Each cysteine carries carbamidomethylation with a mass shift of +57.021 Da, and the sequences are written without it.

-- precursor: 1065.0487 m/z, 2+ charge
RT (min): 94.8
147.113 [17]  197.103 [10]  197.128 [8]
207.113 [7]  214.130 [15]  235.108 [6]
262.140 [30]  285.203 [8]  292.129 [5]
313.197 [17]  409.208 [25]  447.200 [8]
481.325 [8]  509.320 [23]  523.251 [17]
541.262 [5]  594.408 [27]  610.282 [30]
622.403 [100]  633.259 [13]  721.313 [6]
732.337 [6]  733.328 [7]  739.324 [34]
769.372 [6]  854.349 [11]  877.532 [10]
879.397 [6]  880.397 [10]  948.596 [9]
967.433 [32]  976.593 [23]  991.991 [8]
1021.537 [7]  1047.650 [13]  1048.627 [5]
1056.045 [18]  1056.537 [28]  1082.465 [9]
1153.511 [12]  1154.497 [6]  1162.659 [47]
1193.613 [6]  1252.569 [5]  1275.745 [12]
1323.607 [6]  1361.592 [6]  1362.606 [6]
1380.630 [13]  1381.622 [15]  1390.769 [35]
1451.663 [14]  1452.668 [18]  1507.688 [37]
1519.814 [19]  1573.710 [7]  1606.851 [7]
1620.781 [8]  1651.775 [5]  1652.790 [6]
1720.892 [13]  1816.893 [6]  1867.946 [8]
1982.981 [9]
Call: GRVPVIPSAVADLDESNFDK
Reliability: 99%
Chemical formula: C93H149N25O32 | Precursor mass error: +1.3 ppm | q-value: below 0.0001
Labelled peaks:
  147.113 y1
  197.103 b2-NH3
  197.128 internal-VP
  214.130 b2
  262.140 y2
  285.203 a3
  313.197 b3
  409.208 y3
  481.325 a5
  509.320 b5
  523.251 y4
  541.262 internal-PSAVAD
  594.408 a6
  610.282 y5
  622.403 b6
  721.313 y6-H2O
  739.324 y6
  854.349 y7
  877.532 b9
  948.596 a10
  967.433 y8
  976.593 b10
  991.991 b19++
  1056.045 prec-H2O++
  1056.537 prec-NH3++
  1082.465 y9
  1153.511 y10
  1162.659 b12
  1252.569 y11
  1275.745 b13
  1323.607 y12
  1390.769 b14
  1507.688 y14
  1519.814 b15
  1606.851 b16
  1620.781 y15
  1720.892 b17
  1816.893 y17
  1867.946 b18
  1982.981 b19

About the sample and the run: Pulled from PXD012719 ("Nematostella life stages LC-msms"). Organism of origin: Nematostella vectensis. Digested with trypsin. Instrument and fragmentation method: Q Exactive, HCD.